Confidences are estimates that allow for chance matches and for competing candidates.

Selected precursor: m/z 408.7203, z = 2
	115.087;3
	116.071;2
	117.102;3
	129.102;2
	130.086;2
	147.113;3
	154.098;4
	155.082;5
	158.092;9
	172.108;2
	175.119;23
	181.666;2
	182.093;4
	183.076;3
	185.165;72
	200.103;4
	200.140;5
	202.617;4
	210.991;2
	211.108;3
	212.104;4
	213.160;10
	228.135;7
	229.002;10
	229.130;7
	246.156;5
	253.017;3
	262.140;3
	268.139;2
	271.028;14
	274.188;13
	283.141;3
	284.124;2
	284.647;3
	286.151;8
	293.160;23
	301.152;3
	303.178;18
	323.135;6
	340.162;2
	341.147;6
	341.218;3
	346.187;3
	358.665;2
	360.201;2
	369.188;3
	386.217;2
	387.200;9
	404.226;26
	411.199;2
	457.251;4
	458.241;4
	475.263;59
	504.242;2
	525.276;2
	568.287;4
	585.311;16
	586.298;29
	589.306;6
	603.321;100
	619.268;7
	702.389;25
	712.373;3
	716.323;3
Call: NITAAGGGR
Chance of being right: 0.90
Runners-up: none
Theoretical neutral mass: 815.4250 Da; Precursor mass error: +1.3 ppm; Bond coverage: 4 of 8; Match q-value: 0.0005; From protein: Conserved protein (Rv0523c, O06389); Protein's organism: Mycobacterium tuberculosis; Measured neutral mass: 815.426 Da; Stretches of unproven order: T3-A5
Explained peaks: y1-17 158.092 | y1 175.119 | a2 200.140 | b2-17 211.108 | b2 228.135 | y7-18^2 286.151 | y4 346.187 | y7 589.306 | y8 702.389
Another precursor seems to contribute: IVQATGAR, 2+, precursor 408.24. Ions: b2 213.160 | y2 246.156 | y3 303.178 | b3 341.218 | y4 404.226 | y5 475.263 | y6 603.321

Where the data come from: The origin of the sample is Mycobacterium tuberculosis H37Rv. Proteins were cut into peptides with trypsin. Spectrometer: Orbitrap Eclipse.